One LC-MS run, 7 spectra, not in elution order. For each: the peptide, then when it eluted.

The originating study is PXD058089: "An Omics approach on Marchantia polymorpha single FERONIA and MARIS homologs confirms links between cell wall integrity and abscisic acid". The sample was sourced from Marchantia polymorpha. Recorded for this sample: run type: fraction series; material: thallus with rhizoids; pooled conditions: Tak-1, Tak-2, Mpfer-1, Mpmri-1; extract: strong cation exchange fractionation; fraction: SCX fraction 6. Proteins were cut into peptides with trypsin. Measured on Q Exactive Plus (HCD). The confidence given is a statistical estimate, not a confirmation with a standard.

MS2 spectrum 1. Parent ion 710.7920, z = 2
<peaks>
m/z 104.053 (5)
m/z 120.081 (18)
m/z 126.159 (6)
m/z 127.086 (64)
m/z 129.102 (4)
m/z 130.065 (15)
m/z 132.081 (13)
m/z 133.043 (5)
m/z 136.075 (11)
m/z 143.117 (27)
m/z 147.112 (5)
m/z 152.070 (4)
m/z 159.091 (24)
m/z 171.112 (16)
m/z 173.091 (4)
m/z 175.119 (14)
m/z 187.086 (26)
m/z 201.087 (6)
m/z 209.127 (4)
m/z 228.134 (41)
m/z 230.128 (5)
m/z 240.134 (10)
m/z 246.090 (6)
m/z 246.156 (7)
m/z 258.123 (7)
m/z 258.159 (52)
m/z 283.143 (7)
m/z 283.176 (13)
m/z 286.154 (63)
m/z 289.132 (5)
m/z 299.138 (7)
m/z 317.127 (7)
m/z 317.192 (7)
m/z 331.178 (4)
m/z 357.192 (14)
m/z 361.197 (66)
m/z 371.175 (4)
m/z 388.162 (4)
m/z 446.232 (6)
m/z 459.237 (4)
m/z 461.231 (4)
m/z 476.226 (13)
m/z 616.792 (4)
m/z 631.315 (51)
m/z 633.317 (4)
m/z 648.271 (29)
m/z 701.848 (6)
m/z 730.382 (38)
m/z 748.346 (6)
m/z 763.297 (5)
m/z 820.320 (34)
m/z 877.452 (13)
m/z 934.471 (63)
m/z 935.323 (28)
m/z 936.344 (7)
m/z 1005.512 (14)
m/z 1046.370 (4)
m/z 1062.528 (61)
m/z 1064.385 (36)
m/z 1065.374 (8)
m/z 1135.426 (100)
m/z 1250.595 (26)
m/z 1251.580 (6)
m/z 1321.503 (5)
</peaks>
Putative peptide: VWAEDGDGDDWR [confident]
Annotated peaks:
- 159.091: imm. W
- 175.119: y1
- 258.159: a2
- 286.154: b2
- 357.192: b3
- 361.197: y2
- 476.226: y3
- 648.271: y5
- 763.297: y6
- 820.320: y7
- 1046.370: y9-H2O
- 1064.385: y9
- 1135.426: y10
- 1321.503: y11
RT (min): 60.7

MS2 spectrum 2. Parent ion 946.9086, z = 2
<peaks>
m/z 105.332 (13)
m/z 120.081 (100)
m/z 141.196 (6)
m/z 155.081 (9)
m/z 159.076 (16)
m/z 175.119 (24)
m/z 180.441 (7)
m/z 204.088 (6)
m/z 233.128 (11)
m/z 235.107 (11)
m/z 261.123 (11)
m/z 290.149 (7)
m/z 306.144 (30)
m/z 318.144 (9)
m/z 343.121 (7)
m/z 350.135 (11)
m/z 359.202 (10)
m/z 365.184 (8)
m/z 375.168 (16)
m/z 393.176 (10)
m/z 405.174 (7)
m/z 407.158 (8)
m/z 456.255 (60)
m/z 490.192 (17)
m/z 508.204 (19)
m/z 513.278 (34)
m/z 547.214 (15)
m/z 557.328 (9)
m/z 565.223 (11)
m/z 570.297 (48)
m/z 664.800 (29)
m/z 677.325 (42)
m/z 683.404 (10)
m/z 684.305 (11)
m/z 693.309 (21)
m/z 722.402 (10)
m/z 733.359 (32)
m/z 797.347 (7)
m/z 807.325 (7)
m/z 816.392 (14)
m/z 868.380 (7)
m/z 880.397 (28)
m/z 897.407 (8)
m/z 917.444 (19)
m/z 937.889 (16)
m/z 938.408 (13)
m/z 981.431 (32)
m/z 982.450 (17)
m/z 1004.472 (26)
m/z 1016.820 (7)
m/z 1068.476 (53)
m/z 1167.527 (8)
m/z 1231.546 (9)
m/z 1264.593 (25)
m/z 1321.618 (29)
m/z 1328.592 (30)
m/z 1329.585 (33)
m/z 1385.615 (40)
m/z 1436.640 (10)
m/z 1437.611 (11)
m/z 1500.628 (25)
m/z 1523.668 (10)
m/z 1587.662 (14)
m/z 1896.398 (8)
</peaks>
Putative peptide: TGFSDGPYSTM[+15.9949]YGGPPSR [confident]
Annotated peaks:
- 120.081: imm. F
- 155.081: int(GP)
- 159.076: b2
- 175.119: y1
- 233.128: int(PY-CO)
- 235.107: int(FS)
- 261.123: int(PY)
- 306.144: b3
- 318.144: int(GPY)
- 350.135: int(FSD)
- 359.202: y3
- 375.168: b4-H2O
- 393.176: b4
- 405.174: int(GPYS)
- 407.158: int(GFSD)
- 456.255: y4
- 490.192: b5-H2O
- 508.204: b5
- 513.278: y5
- 547.214: b6-H2O
- 565.223: b6
- 570.297: y6
- 664.800: y12++
- 684.305: y13-H2O++
- 693.309: y13++
- 733.359: y7
- 807.325: b8-H2O
- 816.392: y8-CH4SO
- 880.397: y8
- 917.444: y9-CH4SO
- 1004.472: y10-CH4SO
- 1068.476: y10
- 1231.546: y11
- 1264.593: y12-CH4SO
- 1321.618: y13-CH4SO
- 1328.592: y12
- 1329.585: y12 isotope
- 1385.615: y13
- 1436.640: y14-CH4SO
- 1500.628: y14
- 1523.668: y15-CH4SO
- 1587.662: y15
RT (min): 63.0

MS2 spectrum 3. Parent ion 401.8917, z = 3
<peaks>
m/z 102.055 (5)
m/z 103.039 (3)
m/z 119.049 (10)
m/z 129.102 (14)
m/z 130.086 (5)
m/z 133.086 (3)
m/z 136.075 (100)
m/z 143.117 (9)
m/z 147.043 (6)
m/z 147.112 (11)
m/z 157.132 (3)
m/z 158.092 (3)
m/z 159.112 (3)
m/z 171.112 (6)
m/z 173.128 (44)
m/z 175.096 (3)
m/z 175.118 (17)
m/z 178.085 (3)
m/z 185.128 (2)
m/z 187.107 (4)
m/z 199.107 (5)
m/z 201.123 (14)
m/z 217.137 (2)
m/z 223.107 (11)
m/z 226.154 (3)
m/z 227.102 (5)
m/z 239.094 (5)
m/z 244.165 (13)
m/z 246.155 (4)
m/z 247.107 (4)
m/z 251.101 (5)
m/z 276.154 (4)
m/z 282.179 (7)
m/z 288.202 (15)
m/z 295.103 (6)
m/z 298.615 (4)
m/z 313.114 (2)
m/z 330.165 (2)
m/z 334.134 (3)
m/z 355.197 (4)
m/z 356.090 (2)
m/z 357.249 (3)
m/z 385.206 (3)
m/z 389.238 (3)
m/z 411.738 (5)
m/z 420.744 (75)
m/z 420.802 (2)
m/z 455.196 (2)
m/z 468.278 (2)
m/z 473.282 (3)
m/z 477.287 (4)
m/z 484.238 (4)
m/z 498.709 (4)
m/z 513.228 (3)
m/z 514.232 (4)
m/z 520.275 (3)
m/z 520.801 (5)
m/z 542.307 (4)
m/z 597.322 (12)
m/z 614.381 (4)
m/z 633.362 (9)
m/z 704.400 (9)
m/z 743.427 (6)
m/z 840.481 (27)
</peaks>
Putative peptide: YSLPEKELPK [confident]
Annotated peaks:
- 102.055: imm. E
- 129.102: y1-H2O
- 130.086: y1-NH3
- 136.075: imm. Y
- 147.112: y1
- 173.128: int(SL-CO)
- 199.107: int(PE-CO)
- 201.123: int(SL)
- 223.107: a2
- 226.154: y2-H2O
- 227.102: int(PE)
- 244.165: y2
- 251.101: b2
- 355.197: int(PEK)
- 357.249: y3
- 411.738: y7-H2O++
- 420.744: y7++
- 468.278: y4-H2O
- 477.287: y8++
- 484.238: int(PEKE)
- 520.275: b9-H2O++
- 520.801: y9++
- 597.322: int(PEKEL)
- 614.381: y5
- 743.427: y6
- 840.481: y7
RT (min): 50.2

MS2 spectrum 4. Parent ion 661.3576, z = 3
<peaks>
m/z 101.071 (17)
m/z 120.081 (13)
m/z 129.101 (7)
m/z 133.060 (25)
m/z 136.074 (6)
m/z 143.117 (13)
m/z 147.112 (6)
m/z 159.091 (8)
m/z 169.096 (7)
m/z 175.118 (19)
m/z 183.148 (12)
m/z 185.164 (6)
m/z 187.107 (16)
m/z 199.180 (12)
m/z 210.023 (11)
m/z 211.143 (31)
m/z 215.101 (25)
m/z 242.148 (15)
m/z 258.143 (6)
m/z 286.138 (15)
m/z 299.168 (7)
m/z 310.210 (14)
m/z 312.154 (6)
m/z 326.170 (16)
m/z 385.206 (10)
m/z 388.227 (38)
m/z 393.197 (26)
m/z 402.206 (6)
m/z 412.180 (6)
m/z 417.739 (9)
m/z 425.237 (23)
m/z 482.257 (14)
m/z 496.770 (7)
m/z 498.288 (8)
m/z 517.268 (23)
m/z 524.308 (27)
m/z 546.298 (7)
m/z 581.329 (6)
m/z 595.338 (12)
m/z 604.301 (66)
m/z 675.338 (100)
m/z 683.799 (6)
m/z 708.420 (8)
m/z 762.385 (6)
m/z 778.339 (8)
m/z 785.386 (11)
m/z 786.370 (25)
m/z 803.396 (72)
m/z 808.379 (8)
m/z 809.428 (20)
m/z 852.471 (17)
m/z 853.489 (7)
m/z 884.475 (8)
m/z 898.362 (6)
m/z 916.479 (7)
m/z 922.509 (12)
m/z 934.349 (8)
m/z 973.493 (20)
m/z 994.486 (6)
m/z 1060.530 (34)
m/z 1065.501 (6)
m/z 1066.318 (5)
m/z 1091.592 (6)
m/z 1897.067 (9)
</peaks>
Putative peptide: VDPLVGDLLSGLQASEGGVR [confident]
Annotated peaks:
- 101.071: imm. Q
- 175.118: y1
- 183.148: int(PL-CO)
- 187.107: a2
- 211.143: int(PL)
- 215.101: b2
- 242.148: int(LQ)
- 258.143: int(LSG)
- 286.138: int(GDL)
- 299.168: int(GLQ)
- 310.210: int(PLV)
- 312.154: b3
- 326.170: int(DPL)
- 385.206: int(LVGD)
- 388.227: y4
- 393.197: y8-H2O++
- 402.206: y8++
- 425.237: b4
- 482.257: int(PLVGD)
- 517.268: y5
- 524.308: b5
- 581.329: b6
- 595.338: int(PLVGDL)
- 604.301: y6
- 675.338: y7
- 785.386: y8-H2O
- 786.370: y8-NH3
- 803.396: y8
- 809.428: b8
- 884.475: y18++
- 916.479: y9
- 922.509: b9
- 973.493: y10
- 1060.530: y11
RT (min): 96.4

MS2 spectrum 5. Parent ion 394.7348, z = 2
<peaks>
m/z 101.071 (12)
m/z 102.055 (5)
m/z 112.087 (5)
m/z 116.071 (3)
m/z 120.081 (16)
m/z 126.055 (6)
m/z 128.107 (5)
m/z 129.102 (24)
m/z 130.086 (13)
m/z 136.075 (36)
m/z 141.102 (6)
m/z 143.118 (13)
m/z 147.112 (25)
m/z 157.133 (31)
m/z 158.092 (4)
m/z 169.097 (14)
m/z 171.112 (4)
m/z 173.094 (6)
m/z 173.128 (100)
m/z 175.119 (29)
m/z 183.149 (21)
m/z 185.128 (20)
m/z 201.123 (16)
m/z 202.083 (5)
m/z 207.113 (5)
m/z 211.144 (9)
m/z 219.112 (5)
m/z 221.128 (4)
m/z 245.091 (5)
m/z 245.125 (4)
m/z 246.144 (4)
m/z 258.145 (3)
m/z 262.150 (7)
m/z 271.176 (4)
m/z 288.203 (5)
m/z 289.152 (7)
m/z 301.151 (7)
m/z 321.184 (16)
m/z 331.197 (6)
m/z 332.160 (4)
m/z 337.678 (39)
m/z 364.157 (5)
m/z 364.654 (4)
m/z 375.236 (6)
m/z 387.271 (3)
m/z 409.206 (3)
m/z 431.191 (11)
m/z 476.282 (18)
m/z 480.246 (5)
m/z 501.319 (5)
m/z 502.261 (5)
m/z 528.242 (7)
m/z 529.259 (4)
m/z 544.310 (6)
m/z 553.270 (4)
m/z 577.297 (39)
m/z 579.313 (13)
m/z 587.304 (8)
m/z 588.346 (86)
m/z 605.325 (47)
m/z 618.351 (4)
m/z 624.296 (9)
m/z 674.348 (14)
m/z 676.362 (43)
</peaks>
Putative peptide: TVSNVLR [confident]
Annotated peaks:
- 112.087: imm. R-NH3
- 158.092: y1-NH3
- 173.128: a2
- 175.119: y1
- 201.123: b2
- 271.176: y2-NH3
- 288.203: y2
- 301.151: int(VSN)
- 387.271: y3
- 501.319: y4
- 588.346: y5
RT (min): 26.8

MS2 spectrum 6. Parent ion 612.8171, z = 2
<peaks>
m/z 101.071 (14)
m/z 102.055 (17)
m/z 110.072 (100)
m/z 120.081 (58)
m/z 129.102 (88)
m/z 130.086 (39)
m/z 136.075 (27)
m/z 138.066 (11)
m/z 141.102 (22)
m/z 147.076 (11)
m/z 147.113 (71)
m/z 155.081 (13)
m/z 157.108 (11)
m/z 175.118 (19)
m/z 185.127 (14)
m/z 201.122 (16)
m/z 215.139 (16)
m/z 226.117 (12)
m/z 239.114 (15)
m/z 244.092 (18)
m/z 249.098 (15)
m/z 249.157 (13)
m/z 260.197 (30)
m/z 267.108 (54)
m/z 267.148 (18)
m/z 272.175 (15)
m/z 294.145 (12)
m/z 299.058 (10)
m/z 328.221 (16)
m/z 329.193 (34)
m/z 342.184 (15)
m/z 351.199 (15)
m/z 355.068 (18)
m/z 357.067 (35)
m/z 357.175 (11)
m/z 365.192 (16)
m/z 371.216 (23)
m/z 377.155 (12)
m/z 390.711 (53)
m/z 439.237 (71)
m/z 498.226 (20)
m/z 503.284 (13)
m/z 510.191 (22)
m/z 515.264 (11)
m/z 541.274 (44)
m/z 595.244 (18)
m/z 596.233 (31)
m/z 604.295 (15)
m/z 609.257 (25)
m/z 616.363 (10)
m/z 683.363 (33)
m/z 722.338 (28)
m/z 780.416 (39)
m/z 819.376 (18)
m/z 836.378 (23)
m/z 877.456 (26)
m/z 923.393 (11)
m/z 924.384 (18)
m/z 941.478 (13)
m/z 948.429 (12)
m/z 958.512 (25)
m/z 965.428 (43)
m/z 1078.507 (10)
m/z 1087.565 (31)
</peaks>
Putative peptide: HEQDVLNELK [confident]
Annotated peaks:
- 101.071: imm. Q
- 102.055: imm. E
- 110.072: imm. H
- 129.102: y1-H2O
- 130.086: y1-NH3
- 147.113: y1
- 239.114: a2
- 249.098: b2-H2O
- 260.197: y2
- 267.108: b2
- 357.175: int(LNE)
- 377.155: b3-H2O
- 503.284: y4
- 510.191: b4
- 604.295: precursor-NH3++
- 609.257: b5
- 616.363: y5
- 722.338: b6
- 819.376: b7-NH3
- 836.378: b7
- 941.478: y8-NH3
- 958.512: y8
- 965.428: b8
- 1078.507: b9
- 1087.565: y9
RT (min): 48.8

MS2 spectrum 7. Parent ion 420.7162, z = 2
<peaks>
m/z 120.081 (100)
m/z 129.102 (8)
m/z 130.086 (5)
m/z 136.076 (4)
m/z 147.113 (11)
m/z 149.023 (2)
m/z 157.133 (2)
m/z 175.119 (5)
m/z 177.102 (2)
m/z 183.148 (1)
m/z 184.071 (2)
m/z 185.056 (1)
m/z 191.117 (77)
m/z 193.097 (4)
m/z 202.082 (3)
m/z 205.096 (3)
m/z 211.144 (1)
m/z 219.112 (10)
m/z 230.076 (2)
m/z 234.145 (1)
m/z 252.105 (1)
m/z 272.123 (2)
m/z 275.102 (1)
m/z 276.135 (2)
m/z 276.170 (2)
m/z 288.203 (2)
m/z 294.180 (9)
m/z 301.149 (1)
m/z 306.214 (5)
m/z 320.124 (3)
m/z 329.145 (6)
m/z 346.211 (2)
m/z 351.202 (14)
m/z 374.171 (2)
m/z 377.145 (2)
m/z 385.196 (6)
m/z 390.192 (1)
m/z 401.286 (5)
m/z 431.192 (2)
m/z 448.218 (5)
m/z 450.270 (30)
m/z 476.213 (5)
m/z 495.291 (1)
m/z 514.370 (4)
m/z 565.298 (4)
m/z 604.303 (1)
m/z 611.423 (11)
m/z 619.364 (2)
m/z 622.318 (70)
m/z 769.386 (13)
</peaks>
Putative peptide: AFGDVGFK [confident]
Annotated peaks:
- 120.081: imm. F
- 129.102: y1-H2O
- 130.086: y1-NH3
- 147.113: y1
- 177.102: int(FG-CO)
- 191.117: a2
- 205.096: int(FG)
- 219.112: b2
- 272.123: int(GDV)
- 276.135: b3
- 276.170: y2-H2O
- 294.180: y2
- 320.124: int(FGD)
- 329.145: int(GDVG)
- 351.202: y3
- 385.196: y7++
- 450.270: y4
- 565.298: y5
- 604.303: y6-H2O
- 622.318: y6
- 769.386: y7
RT (min): 55.2